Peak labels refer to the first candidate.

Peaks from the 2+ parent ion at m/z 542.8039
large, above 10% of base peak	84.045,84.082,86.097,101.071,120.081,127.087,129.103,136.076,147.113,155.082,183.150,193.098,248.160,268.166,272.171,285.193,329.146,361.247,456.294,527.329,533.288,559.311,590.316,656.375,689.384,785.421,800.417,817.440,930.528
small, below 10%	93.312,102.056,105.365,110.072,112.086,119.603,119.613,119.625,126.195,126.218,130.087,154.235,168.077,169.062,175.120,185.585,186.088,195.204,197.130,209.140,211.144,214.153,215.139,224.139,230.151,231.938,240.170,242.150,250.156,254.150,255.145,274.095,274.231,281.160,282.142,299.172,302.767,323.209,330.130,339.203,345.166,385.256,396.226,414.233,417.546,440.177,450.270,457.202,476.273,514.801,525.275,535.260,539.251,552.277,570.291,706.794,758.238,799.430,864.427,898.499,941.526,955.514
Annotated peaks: imm. Q-NH3 (84.045); imm. K-NH3 (84.082); imm. L/I (86.097); imm. Q (101.071); a2 (127.087); y1-H2O (129.103); y1-NH3 (130.087); y1 (147.113); b2 (155.082); internal PL-CO (183.150); internal IT-H2O (197.130); internal PL (211.144); internal IT (215.139); y2-H2O (230.151); a3 (240.170); internal LQ (242.150); y2 (248.160); b3-H2O (250.156); b3 (268.166); internal VND (329.146); internal PLQ (339.203); y3 (361.247); b4 (396.226); internal QVND (457.202); y4 (476.273); y5 (590.316); y6 (689.384); y7-H2O (799.430); y7-NH3 (800.417); y7 (817.440); y8 (930.528)
Putative peptide: GPLQVNDITK
Match confidence: almost certain, 99%
Lower-ranked matches: none found
PTMs: none
Mass error: +0.8 ppm
Share of listed intensity explained: 63%
Backbone bonds with an ion: 8 of 9
From protein: Bent, isoform F (bt, D1YSG0)
Position in protein: 3599-3608
Organism: Drosophila melanogaster
Precursor neutral mass: 1083.593 Da

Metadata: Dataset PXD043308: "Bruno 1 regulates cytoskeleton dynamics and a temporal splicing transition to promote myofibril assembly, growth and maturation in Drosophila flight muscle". Sampled organism(s): Drosophila melanogaster. The sample: material: flight muscle. Digested with trypsin. Run on Q Exactive HF, fragmented with HCD.